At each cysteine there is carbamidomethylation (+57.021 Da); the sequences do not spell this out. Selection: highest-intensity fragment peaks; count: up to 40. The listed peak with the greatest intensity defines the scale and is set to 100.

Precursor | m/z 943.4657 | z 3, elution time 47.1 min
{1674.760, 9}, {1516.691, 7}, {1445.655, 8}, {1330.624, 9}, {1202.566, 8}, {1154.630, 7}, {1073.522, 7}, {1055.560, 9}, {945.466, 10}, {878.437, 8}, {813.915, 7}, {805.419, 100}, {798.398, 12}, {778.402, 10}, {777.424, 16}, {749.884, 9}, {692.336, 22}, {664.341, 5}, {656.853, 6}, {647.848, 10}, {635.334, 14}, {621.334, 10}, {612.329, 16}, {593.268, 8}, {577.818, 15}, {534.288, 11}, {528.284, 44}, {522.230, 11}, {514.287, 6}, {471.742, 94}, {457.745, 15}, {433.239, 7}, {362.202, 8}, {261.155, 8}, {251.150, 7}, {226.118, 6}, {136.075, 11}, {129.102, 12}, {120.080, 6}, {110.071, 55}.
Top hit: SRYDAVLHLVSAADGAEQFYTTATNK
Reliability: 99%
Modifications: none; Monoisotopic mass: 2827.3777 Da; Backbone bonds with an ion: 21 of 25; Residues whose order the peaks leave open: S1-D4, N25-K26
Fragment annotation: 110.071 -> H immonium, 120.080 -> F immonium, 129.102 -> y1-18, 136.075 -> Y immonium, 251.150 -> int. LH, 261.155 -> y2, 362.202 -> y3, 433.239 -> y4, 471.742 -> b8^2+, 522.230 -> b4, 528.284 -> b9^2+, 534.288 -> y5, 577.818 -> b10^2+, 593.268 -> b5, 612.329 -> b11-18^2+, 621.334 -> b11^2+, 635.334 -> y6, 647.848 -> b12-18^2+, 656.853 -> b12^2+, 664.341 -> a6, 692.336 -> b6, 749.884 -> b14^2+, 777.424 -> a7, 778.402 -> b15^2+, 798.398 -> y7, 805.419 -> b7, 813.915 -> b16^2+, 878.437 -> b17^2+, 945.466 -> y8, 1055.560 -> b9, 1073.522 -> y9, 1154.630 -> b10, 1202.566 -> y10, 1330.624 -> y12, 1445.655 -> y13, 1516.691 -> y14, 1674.760 -> y16

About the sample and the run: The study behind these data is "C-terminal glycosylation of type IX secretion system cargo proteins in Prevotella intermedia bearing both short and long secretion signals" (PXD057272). Organism(s): Prevotella intermedia ATCC 25611 = DSM 20706. Sample details: strain: ATCC 25611; medium: brain-heart infusion and tryptic soy broth with hemin, vitamin K and cysteine; time: 24 h growth. Digestion: trypsin. The mass spectrometer used for acquisition was Orbitrap Fusion Lumos.